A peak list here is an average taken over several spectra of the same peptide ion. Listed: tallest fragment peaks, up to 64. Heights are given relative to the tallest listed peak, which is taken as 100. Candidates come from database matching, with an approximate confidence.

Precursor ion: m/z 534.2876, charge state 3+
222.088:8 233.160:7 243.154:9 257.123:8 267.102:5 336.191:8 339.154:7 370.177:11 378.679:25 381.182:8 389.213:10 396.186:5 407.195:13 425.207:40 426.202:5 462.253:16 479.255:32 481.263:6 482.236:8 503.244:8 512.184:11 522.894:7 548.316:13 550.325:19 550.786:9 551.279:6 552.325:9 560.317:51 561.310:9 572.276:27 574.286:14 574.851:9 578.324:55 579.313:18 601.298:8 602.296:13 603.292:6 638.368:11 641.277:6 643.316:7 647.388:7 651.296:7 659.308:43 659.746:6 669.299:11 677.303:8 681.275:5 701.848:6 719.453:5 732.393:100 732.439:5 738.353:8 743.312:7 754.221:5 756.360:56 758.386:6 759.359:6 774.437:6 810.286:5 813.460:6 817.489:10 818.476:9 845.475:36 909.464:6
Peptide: ELVHVPGIPSFPATH - 99%
Modified residues: none
Matched intensity: 58%
Backbone bonds with an ion: 8 of 14
Order not shown by the fragments: E1-H4, P6-G7, P12-A13, T14-H15
Assignments:
| m/z | ion |
|---|---|
| 257.123 | y2 |
| 378.679 | y7++ |
| 407.195 | y4-H2O |
| 425.207 | y4 |
| 479.255 | b4 |
| 550.325 | a5 |
| 560.317 | b5-H2O |
| 572.276 | y5 |
| 578.324 | b5 |
| 601.298 | internal-PSFPAT |
| 659.308 | y6 |
| 732.393 | b7 |
| 738.353 | y7-H2O |
| 756.360 | y7 |
| 817.489 | a8 |
| 845.475 | b8 |

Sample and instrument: Sample origin: Zea mays. Fragmentation = CID.